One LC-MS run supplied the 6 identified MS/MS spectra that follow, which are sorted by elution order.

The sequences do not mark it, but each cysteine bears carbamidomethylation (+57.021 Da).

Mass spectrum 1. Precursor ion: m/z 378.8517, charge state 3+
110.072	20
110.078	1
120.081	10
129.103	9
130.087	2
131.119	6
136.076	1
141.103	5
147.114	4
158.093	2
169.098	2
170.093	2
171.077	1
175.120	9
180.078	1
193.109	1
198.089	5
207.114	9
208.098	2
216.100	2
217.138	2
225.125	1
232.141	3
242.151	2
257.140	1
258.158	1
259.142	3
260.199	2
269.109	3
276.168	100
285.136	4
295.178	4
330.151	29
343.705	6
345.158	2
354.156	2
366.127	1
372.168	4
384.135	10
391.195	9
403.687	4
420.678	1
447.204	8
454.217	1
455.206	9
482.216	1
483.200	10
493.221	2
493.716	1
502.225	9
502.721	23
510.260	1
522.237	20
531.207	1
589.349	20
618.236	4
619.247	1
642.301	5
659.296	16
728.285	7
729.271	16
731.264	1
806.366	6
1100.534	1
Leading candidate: IQSFHMDTR (prob. 0.99)
Mods: none
Theoretical neutral mass: 1133.5288 Da
Intensity explained: 67%
From protein: Peptidoglycan recognition protein 3 (PGLYRP3, Q96LB9)
Observed mass: 1133.533 Da
Assigned peaks:
- 276.17: y2
- 330.15: y5++
- 502.72: y8-NH3++
- 522.24: y4
- 110.07: immonium H
- 659.30: y5
- 384.14: internal HMD
- 120.08: immonium F
- 502.23: y8-H2O++
- 391.20: y3
- 175.12: y1
- 447.20: y7++
- 806.37: y6
- 198.09: internal QS-H2O
- 372.17: internal SFH
- 285.14: internal FH
- 403.69: y6++
- 259.14: y2-NH3
- 269.11: internal HM
- 354.16: internal SFH-H2O
- 216.10: internal QS
- 158.09: y1-NH3
- 242.15: b2
- 531.21: internal FHMD
- 257.14: internal FH-CO
- 258.16: y2-H2O
- 225.13: b2-NH3

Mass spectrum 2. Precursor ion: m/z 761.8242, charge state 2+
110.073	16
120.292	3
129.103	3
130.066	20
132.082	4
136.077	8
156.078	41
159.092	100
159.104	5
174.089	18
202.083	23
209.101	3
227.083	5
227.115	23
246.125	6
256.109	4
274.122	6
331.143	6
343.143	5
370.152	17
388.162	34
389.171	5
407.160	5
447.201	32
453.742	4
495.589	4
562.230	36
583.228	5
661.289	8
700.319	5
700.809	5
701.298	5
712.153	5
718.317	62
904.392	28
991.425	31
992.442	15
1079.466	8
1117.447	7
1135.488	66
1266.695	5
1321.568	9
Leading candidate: NSWGSSWGVDGYAH (prob. 0.99)
Mods: none
Theoretical neutral mass: 1521.6273 Da
Intensity explained: 83%
From protein: Cathepsin O (CTSO, P43234)
Observed mass: 1521.634 Da
Assigned peaks:
- 159.09: immonium W
- 1135.49: y11
- 718.32: y7
- 156.08: y1
- 562.23: y5
- 388.16: b3
- 447.20: y4
- 991.43: y9
- 904.39: y8
- 202.08: b2
- 227.12: y2
- 174.09: a2
- 370.15: b3-H2O
- 110.07: immonium H
- 1321.57: y12
- 661.29: y6
- 136.08: immonium Y
- 246.13: internal SW-CO
- 331.14: internal SWG
- 274.12: internal SW
- 407.16: internal DGYA
- 256.11: internal SW-H2O

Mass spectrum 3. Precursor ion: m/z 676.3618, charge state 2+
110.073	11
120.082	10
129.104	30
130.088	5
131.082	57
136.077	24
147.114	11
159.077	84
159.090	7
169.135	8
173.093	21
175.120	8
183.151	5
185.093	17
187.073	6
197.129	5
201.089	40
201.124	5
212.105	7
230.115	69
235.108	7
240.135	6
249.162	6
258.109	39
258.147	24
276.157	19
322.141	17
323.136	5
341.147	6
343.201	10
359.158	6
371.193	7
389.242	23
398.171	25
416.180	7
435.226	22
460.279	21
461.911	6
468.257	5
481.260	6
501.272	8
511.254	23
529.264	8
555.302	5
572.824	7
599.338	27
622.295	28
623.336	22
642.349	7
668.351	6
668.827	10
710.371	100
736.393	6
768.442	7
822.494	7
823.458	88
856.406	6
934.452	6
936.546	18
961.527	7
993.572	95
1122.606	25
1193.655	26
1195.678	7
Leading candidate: SAAEGLISYAIQ[+0.9840]K (prob. 0.99)
Mods: deamidation on Q12
Theoretical neutral mass: 1350.7031 Da
Intensity explained: 79%
From protein: Peptidoglycan recognition protein 3 (PGLYRP3, Q96LB9)
Observed mass: 1350.709 Da
Assigned peaks:
- 710.37: y6
- 993.57: y9
- 823.46: y7
- 159.08: b2
- 230.12: b3
- 131.08: a2
- 201.09: internal AE
- 258.11: internal AEG
- 129.10: y1-H2O
- 1193.66: y11
- 398.17: b5-H2O
- 1122.61: y10
- 258.15: y2-H2O
- 136.08: immonium Y
- 389.24: y3
- 511.25: b6-H2O
- 435.23: internal ISYA
- 173.09: internal AE-CO
- 460.28: y4
- 276.16: y2
- 936.55: y8
- 322.14: internal SYA
- 147.11: y1
- 529.26: b6
- 501.27: a6
- 371.19: internal AEGL
- 235.11: internal YA
- 642.35: b7
- 212.11: b3-H2O
- 416.18: b5
- 341.15: b4-H2O
- 187.07: internal EG
- 359.16: b4
- 201.12: internal IS
- 130.09: y1-NH3

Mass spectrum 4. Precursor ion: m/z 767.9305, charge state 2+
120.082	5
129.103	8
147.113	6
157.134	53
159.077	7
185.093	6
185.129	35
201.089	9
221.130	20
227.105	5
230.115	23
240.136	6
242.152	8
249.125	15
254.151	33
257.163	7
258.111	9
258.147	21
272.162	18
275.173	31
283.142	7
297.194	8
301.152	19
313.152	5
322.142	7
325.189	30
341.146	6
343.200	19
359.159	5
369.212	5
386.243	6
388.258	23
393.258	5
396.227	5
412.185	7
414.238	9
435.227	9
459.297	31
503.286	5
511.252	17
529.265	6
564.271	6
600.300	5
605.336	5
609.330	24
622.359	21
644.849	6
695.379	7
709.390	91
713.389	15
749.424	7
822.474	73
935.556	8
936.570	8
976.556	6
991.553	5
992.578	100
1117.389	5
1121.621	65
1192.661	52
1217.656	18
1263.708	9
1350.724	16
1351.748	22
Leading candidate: ALSAAEGLISYAIQK (prob. 0.99)
Mods: none
Theoretical neutral mass: 1533.8403 Da
Intensity explained: 78%
From protein: Peptidoglycan recognition protein 3 (PGLYRP3, Q96LB9)
Observed mass: 1533.846 Da
Assigned peaks:
- 992.58: y9
- 709.39: y6
- 822.47: y7
- 1121.62: y10
- 157.13: a2
- 1192.66: y11
- 185.13: b2
- 254.15: b3-H2O
- 459.30: y4
- 275.17: y2
- 325.19: b4-H2O
- 230.12: internal SAA
- 388.26: y3
- 258.15: y2-NH3
- 622.36: y5
- 343.20: b4
- 272.16: b3
- 1350.72: y13
- 713.39: b8
- 201.09: internal AE
- 1263.71: y12
- 435.23: internal ISYA
- 414.24: b5
- 258.11: internal AEG
- 129.10: y1-H2O
- 935.56: y8
- 242.15: internal IQ
- 695.38: b8-H2O
- 322.14: internal SYA
- 257.16: y2-H2O
- 159.08: internal SA
- 147.11: y1
- 386.24: a5
- 600.30: b7
- 605.34: y5-NH3
- 359.16: internal SAAE
- 396.23: b5-H2O

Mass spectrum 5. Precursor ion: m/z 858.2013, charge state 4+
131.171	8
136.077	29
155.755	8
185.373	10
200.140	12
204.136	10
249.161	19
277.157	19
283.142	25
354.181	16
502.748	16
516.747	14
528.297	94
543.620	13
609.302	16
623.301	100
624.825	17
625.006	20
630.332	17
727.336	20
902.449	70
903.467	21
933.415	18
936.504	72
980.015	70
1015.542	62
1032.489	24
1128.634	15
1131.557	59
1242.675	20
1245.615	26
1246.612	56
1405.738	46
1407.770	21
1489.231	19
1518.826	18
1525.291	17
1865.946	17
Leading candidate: YLLM[+15.9949]GHSDVVNILSPGQALYNIISTWPHFK (prob. 0.90)
Mods: oxidation on M4
Theoretical neutral mass: 3428.7591 Da
Intensity explained: 75%
From protein: Peptidoglycan recognition protein 3 (PGLYRP3, Q96LB9)
Observed mass: 3428.776 Da
Assigned peaks:
- 623.30: b11++
- 528.30: y4
- 936.50: y16++
- 980.02: y17++
- 902.45: y7
- 1015.54: y8
- 1131.56: b10
- 1405.74: y11
- 136.08: immonium Y
- 1245.62: b11
- 283.14: internal PGQ
- 1032.49: b9
- 1407.77: b13-CH4SO
- 1242.68: y10
- 249.16: a2
- 277.16: b2
- 1518.83: y12
- 933.42: b8
- 630.33: internal PGQALY
- 354.18: internal PGQA
- 1128.63: y9
- 516.75: b9++

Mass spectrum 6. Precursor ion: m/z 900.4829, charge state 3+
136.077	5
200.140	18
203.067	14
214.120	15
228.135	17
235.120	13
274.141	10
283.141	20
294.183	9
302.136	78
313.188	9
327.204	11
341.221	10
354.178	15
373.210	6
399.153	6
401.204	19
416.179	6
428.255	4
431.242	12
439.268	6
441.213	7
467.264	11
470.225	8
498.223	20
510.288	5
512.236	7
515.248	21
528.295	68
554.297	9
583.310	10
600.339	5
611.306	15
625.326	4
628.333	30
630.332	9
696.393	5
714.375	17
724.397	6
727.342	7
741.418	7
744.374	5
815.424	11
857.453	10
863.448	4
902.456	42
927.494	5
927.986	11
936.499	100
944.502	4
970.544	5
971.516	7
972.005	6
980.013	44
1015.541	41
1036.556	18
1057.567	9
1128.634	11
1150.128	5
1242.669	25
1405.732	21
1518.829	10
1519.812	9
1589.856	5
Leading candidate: SDVVNILSPGQALYNIISTWPHFK (prob. 0.99)
Mods: none
Theoretical neutral mass: 2698.4119 Da
Intensity explained: 86%
From protein: Peptidoglycan recognition protein 3 (PGLYRP3, Q96LB9)
Observed mass: 2698.427 Da
Assigned peaks:
- 936.50: y16++
- 302.14: b3
- 528.30: y4
- 980.01: y17++
- 902.46: y7
- 1015.54: y8
- 628.33: b6
- 1242.67: y10
- 1405.73: y11
- 515.25: b5
- 283.14: internal PGQ
- 498.22: b5-NH3
- 401.20: b4
- 200.14: internal NI-CO
- 1036.56: y18++
- 228.14: internal NI
- 714.38: y5
- 354.18: internal PGQA
- 611.31: b6-NH3
- 214.12: internal VN
- 203.07: b2
- 235.12: internal PH
- 431.24: y3
- 1128.63: y9
- 927.99: y16-NH3++
- 815.42: y6
- 467.26: internal PGQAL
- 327.20: internal VNI
- 274.14: a3
- 1518.83: y12
- 341.22: internal NIL
- 630.33: internal PGQALY
- 294.18: y2
- 313.19: internal VVN
- 741.42: b7
- 373.21: a4
- 724.40: b7-NH3
- 136.08: immonium Y
- 1150.13: y20++
- 1589.86: y13
- 927.49: y16-H2O++
- 600.34: a6
- 510.29: y4-H2O
- 428.26: internal NILS

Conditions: Source organism: Homo sapiens. Fragment ions were generated by HCD.